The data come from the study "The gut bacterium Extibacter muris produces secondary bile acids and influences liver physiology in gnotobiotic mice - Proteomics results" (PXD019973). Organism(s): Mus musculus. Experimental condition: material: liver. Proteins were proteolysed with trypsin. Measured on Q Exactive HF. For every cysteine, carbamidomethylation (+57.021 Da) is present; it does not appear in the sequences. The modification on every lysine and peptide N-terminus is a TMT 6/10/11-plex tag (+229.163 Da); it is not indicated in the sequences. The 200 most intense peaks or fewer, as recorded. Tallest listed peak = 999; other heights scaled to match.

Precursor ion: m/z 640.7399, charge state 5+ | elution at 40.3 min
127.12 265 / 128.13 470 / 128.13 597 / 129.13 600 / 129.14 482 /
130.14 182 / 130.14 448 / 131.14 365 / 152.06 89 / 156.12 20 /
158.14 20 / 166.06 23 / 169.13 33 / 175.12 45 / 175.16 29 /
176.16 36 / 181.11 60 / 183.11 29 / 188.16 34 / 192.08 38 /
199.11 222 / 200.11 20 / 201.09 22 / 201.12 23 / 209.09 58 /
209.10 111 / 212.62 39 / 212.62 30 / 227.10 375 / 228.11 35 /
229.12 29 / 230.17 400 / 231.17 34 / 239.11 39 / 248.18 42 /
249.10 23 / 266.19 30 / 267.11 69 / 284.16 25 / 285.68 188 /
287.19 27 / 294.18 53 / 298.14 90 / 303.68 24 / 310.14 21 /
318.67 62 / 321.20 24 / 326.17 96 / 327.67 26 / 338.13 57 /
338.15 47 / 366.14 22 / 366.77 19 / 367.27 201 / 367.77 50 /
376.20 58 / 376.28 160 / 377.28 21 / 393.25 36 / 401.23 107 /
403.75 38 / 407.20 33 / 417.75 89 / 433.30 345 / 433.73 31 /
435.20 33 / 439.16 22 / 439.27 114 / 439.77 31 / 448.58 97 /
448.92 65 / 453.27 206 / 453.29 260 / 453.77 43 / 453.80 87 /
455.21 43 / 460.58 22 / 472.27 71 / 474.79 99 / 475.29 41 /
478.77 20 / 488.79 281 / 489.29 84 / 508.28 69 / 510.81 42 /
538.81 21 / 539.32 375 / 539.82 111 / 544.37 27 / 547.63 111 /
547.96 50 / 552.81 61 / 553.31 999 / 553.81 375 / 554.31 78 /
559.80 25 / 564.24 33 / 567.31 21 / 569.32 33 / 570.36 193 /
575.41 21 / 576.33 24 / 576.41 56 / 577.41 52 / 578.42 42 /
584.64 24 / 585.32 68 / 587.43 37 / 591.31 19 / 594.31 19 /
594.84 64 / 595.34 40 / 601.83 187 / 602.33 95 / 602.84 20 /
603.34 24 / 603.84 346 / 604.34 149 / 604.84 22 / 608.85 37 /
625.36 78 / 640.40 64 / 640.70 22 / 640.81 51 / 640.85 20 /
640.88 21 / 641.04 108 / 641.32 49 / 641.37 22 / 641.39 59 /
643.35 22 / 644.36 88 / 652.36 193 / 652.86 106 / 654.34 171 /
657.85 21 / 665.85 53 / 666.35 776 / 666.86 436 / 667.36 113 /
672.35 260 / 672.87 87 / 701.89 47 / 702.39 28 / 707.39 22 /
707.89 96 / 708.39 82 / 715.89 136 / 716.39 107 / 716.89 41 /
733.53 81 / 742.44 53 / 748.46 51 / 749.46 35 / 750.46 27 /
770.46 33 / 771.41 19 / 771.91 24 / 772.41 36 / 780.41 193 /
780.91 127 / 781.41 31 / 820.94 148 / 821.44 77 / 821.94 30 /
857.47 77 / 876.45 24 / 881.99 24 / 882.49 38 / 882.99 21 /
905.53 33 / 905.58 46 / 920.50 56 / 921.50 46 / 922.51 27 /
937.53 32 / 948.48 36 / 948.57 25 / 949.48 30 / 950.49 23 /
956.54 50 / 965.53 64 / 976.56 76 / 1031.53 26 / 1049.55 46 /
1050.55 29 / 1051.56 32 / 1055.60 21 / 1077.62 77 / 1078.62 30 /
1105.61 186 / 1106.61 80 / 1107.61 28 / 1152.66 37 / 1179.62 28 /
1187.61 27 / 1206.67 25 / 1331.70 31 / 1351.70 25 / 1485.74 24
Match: KSCAAEPEVEPEAHEGDGDKK [confident, 99%]
Molecular formula: C125[13C]16H227N31[15N]4O46S | Theoretical neutral mass: 3198.6638 Da | Intensity explained: 71% | Protein: Hepatoma-derived growth factor (Hdgf, P51859) | Taxon: Mus musculus
Interpreted peaks:
376.28	y1
733.53	y2
367.27	y2++
905.58	y4
453.29	y4++
510.81	y5++
1077.62	y6
539.32	y6++
1206.67	y7
603.84	y7++
448.58	y8+++
707.89	y9++
772.41	y10++
820.94	y11++
547.63	y11+++
587.43	b1
417.75	b3++
905.53	b4
453.27	b4++
976.56	b5
488.79	b5++
1105.61	b6
553.31	b6++
601.83	b7++
1331.70	b8
666.35	b8++
715.89	b9++
780.41	b10++
594.84	y7-H2O++
876.45	y12-H2O++
771.41	b10-H2O++
948.57	a5
181.11	int AH-CO
199.11	int EP-CO
201.09	int AE
201.12	int EV-CO
209.09	int EP-H2O
209.10	int AH
227.10	int EP
229.12	int EV
239.11	int HE-CO
249.10	int HE-H2O
267.11	int HE
298.14	int AEP
326.17	int PEV
338.15	int EAH
435.20	int PEAH
439.16	int HEGD
455.21	int EPEV
564.24	int PEAHE
230.17	whole tag
127.12	tag reporter
128.13	tag reporter
128.13	tag reporter
129.13	tag reporter
129.14	tag reporter
130.14	tag reporter
130.14	tag reporter
131.14	tag reporter
200.11	int EP-CO M+1
228.11	int EP M+1
231.17	whole tag M+1
367.77	y2++ M+1
377.28	y1 M+1
448.92	y8+++ M+1
453.77	b4++ M+1
453.80	y4++ M+1
489.29	b5++ M+1
539.82	y6++ M+1
547.96	y11+++ M+1
553.81	b6++ M+1
554.31	b6++ M+2
595.34	y7-H2O++ M+1
602.33	b7++ M+1
602.84	b7++ M+2
603.34	b7++ M+3
604.34	y7++ M+1
604.84	y7++ M+2
666.86	b8++ M+1
667.36	b8++ M+2
708.39	y9++ M+1
716.39	b9++ M+1
716.89	b9++ M+2
771.91	b10-H2O++ M+1
780.91	b10++ M+1
781.41	b10++ M+2
821.44	y11++ M+1
821.94	y11++ M+2
1078.62	y6 M+1
1106.61	b6 M+1
1107.61	b6 M+2